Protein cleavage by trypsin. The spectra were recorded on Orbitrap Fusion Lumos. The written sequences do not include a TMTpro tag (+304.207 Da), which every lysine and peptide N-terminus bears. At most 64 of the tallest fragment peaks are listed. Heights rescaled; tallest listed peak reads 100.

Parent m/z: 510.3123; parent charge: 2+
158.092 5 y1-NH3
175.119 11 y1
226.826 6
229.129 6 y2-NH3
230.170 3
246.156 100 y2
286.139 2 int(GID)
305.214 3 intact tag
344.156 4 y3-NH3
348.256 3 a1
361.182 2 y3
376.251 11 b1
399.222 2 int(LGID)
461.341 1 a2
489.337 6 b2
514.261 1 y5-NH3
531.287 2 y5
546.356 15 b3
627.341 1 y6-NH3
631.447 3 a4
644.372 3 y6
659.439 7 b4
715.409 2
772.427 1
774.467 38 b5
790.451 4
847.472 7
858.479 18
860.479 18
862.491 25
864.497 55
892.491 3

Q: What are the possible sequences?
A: ALGIDAR
ID confidence: almost certain

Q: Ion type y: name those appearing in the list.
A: y1, y2, y3, y5 and y6.

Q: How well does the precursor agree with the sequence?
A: Error +0.5 ppm vs. calculated m/z 510.3121.

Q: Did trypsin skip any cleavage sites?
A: None were missed.

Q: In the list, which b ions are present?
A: b1, b2, b3, b4 and b5.